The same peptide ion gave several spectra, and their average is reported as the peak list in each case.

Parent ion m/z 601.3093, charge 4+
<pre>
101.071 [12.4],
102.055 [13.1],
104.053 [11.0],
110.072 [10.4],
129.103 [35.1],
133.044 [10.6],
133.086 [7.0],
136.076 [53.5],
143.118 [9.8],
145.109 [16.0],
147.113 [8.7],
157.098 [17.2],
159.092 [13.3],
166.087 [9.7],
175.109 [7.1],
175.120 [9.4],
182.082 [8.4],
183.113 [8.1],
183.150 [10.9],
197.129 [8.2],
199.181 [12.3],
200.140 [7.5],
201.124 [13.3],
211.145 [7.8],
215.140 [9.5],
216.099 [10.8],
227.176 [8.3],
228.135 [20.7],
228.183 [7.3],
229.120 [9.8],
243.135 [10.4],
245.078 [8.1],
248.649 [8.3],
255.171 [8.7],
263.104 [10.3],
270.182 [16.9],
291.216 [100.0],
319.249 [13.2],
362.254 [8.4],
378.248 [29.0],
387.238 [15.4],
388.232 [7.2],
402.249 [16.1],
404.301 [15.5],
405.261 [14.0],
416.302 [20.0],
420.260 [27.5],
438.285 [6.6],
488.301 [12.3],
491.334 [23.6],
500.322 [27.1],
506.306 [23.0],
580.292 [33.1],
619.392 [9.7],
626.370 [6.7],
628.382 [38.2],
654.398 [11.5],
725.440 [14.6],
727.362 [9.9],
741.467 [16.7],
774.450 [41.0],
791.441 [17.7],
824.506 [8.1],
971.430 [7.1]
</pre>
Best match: [iTRAQ4plex]-ELIQLTSQQVFDEFC[Carbamidomethyl]EK[iTRAQ4plex]
Confidence: confident, 99%
Mods: an iTRAQ 4-plex tag on the N-terminus, carbamidomethylation on C15 and an iTRAQ 4-plex tag on K17
Formula: C101[13C]6H168N24[15N]2O34S
Matched peaks: imm(Q) = 101.071 | imm(E) = 102.055 | imm(C(cam)) = 133.044 | cleaved tag = 145.109 | y1 = 291.216 | b2 = 387.238 | y2-H2O = 402.249 | y2 = 420.260 | b3 = 500.322 | y3 = 580.292 | b4 = 628.382 | y4 = 727.362 | b5 = 741.467 | b6-H2O = 824.506 | y6 = 971.430

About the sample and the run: The biological material was derived from Plasmodium falciparum. Fragmentation method: HCD.